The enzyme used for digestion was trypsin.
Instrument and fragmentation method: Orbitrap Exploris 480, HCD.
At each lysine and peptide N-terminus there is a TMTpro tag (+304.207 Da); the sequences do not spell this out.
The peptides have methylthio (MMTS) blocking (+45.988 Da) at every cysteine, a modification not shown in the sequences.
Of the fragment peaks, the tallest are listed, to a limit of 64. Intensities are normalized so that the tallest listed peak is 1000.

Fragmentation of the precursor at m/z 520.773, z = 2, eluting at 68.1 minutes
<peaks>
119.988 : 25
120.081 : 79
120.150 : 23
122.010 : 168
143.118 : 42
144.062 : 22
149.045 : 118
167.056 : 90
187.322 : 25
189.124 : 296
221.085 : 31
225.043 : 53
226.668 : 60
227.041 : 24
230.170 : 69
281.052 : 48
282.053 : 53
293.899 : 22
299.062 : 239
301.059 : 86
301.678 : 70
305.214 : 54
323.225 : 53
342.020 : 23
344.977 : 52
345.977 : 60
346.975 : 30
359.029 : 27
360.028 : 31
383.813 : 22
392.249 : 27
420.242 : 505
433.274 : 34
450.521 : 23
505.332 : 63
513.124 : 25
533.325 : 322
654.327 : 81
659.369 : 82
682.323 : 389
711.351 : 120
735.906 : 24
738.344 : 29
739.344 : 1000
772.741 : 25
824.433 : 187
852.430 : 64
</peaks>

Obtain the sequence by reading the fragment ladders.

The neutral mass is 1039.531 Da for the 2+ precursor at m/z 520.773.

The b-ion series, read from the N-terminus, with a start of 1.007 (one proton):
b1 420.242: +419.235 = D with the terminal +304.21
b2 533.325: +113.083 = L/I
b3 682.323: +148.998 = C(+45.99)
b4 739.344: +57.021 = G
b5 852.430: +113.086 = L/I
From the final b ion to the whole peptide (MH+ minus water): 170.10 = a mass that would fit A + V, or G + L/I

Together the steps give DLCGL[170.10], with each open stretch written as its mass. I and L are not distinguished.

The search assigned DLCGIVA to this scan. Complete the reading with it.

- VA: calculated 170.106, observed 170.10
Its calculated mass is 1039.537 Da, and the precursor gives 1039.531.

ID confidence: 0.90
Peak identities: 739.344 -> b4; 420.242 -> b1; 682.323 -> b3; 533.325 -> b2; 189.124 -> y2; 824.433 -> a5; 711.351 -> a4; 654.327 -> a3; 852.430 -> b5; 505.332 -> a2; 305.214 -> intact tag; 392.249 -> a1